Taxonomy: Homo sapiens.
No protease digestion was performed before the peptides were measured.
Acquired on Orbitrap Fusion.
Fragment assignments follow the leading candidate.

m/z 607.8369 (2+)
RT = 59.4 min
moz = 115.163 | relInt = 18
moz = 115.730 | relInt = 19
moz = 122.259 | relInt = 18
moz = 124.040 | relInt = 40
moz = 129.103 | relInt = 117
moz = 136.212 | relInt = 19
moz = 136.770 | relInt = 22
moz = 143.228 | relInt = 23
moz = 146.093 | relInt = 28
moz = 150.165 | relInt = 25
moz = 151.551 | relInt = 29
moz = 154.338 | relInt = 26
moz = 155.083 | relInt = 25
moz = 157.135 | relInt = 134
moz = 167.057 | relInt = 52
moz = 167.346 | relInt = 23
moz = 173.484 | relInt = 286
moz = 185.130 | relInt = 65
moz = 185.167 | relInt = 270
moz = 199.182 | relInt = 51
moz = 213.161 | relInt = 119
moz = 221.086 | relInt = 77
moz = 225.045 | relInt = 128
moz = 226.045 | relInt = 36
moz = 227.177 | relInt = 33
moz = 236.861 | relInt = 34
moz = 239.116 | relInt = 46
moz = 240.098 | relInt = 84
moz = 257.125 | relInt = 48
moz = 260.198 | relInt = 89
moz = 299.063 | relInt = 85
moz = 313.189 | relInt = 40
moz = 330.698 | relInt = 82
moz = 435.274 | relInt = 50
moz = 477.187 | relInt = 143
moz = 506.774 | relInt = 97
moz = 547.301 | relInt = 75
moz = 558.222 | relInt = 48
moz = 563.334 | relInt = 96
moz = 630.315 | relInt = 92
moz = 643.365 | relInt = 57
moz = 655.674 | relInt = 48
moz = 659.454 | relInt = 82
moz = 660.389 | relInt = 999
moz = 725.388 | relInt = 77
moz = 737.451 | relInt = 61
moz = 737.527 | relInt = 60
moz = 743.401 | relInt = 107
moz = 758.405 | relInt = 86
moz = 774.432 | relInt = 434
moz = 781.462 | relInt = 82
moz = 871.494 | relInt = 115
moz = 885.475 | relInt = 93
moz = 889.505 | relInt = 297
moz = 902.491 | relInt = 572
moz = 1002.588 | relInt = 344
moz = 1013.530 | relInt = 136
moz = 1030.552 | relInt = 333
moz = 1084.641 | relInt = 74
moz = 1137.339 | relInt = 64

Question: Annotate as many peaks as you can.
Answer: 435.274 (y3 +FRL), 563.334 (y5 +GA), 660.389 (y6 +P), 330.698 (y6^2+), 774.432 (y7 +N), 902.491 (y8 +Q), 1030.552 (y9 +Q), 185.130 (b2 +AL), 313.189 (b3 +Q), 643.365 (y6-NH3), 1013.530 (y9-NH3), 157.135 (a2), 155.083 (int PG), 257.125 (int QQ)

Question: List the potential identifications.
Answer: ALQQNPGAFRL [0.99]

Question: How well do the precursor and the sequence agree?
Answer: The error is +2.0 ppm relative to the theoretical m/z of 607.8357.

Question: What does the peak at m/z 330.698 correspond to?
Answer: Assignment for m/z 330.698: y6^2+, i.e. the last 6 residues (PGAFRL), charge 2+.

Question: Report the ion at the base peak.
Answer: m/z 660.389 corresponds to y6, i.e. the last 6 residues (PGAFRL), charge 1+.

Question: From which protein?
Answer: 28S rRNA (cytosine-C(5))-methyltransferase (NSUN5, Q96P11), residues 373 to 383; number of other genes with the same peptide: 2.